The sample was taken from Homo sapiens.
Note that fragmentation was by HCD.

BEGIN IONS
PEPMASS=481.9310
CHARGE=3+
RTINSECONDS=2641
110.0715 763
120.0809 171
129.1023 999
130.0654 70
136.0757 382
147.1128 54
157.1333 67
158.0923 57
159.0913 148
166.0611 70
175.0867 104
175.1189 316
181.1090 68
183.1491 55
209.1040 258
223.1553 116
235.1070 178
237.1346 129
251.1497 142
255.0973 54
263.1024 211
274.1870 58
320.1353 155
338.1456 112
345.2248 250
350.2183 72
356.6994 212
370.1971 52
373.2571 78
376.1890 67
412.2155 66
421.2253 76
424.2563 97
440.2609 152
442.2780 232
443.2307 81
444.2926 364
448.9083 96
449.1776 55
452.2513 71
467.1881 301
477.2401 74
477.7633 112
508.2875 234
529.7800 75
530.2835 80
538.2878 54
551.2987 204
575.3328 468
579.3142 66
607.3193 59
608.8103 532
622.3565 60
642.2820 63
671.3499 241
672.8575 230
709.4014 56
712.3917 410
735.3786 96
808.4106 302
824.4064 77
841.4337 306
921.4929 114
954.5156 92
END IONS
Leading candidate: VKDFLEHMAVVR
Probability correct: 0.99
Next best: none
Modified residues: none
Molecular formula: C65H106N18O17S
Calculated mass: 1442.7704 Da
Error: +0.5 ppm
Backbone bonds with an ion: 11 of 11
Source protein: DNA-directed RNA polymerase III subunit RPC5 (POLR3E, Q9NVU0)
Stretches of unproven order: none
Peak identities:
175.1189,y1
274.1870,y2
373.2571,y3
444.2926,y4
575.3328,y5
712.3917,y6
356.6994,y6^2
841.4337,y7
421.2253,y7^2
954.5156,y8
477.7633,y8^2
551.2987,y9^2
608.8103,y10^2
672.8575,y11^2
448.9083,y11^3
158.0923,y1-NH3
824.4064,y7-NH3
412.2155,y7-H2O^2
235.1070,internal DF-CO
263.1024,internal DF
376.1890,internal DFL
110.0715,imm(H)
120.0809,imm(F)